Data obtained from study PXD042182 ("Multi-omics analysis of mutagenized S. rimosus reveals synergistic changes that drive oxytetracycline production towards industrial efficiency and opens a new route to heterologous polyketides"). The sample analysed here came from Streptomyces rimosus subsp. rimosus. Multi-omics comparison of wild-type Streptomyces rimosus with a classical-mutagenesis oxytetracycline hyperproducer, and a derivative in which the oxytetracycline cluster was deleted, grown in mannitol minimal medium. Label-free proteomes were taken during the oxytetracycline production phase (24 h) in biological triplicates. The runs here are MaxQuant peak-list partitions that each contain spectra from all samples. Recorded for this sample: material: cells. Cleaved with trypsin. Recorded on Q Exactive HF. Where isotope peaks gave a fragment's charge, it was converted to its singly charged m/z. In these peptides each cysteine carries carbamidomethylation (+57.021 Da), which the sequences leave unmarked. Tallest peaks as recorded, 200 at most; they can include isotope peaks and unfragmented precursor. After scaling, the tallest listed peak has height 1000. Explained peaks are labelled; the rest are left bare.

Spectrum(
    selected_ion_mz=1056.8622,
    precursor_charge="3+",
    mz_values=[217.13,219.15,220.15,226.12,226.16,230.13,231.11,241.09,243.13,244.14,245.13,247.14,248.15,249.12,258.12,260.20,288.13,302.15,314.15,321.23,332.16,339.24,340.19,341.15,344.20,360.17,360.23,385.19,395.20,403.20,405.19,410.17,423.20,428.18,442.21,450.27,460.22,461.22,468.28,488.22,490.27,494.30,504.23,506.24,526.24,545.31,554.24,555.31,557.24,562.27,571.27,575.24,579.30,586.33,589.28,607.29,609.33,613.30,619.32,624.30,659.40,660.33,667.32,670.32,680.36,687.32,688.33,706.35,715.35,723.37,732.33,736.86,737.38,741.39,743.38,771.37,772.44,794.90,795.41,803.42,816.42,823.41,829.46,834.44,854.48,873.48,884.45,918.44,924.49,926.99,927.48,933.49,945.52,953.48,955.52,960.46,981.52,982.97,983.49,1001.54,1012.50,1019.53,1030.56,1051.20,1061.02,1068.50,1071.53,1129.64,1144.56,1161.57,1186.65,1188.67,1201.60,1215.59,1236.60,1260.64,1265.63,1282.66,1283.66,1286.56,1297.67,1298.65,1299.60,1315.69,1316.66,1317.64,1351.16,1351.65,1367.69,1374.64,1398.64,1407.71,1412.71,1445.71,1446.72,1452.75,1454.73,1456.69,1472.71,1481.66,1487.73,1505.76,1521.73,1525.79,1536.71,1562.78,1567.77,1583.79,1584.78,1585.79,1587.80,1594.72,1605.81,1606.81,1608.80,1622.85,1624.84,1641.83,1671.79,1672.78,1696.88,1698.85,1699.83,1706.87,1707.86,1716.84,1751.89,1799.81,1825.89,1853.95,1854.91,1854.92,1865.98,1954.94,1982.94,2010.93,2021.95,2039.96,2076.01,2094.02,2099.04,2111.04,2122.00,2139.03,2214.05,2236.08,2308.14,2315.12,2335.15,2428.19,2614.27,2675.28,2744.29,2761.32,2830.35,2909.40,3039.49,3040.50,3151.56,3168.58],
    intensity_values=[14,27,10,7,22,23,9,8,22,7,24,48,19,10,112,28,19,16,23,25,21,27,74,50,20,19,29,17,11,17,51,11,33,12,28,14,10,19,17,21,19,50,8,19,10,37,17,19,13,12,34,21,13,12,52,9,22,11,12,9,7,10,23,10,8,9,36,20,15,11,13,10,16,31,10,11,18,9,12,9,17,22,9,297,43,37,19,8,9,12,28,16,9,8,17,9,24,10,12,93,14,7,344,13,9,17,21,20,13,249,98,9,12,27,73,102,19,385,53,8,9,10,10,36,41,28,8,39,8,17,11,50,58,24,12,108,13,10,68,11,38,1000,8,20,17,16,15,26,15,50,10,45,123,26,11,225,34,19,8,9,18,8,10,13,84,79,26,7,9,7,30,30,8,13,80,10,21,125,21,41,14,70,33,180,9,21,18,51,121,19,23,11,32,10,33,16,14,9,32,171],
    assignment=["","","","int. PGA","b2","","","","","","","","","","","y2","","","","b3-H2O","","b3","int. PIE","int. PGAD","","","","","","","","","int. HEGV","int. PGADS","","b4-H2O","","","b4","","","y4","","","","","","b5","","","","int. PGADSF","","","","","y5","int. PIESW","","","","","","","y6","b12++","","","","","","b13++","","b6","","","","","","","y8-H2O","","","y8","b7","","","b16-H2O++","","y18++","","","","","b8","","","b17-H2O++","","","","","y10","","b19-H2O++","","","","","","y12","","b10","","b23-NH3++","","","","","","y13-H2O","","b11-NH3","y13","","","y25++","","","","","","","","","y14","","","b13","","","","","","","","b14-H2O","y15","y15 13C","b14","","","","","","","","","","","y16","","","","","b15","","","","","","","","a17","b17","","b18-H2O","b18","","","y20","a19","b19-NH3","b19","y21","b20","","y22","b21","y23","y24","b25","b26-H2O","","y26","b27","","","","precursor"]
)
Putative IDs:
1. KPIESWLTDMDGVLMHEGVPVPGADSFIK	99%
Mods: none; Formula: C143H222N34O43S2; Mass error: -0.7 ppm; Backbone bonds with an ion: 24 of 28; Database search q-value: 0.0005; Organism: Streptomyces rimosus; Stretches of unproven order: K1-P2, P22-G23, S26-F27, I28-K29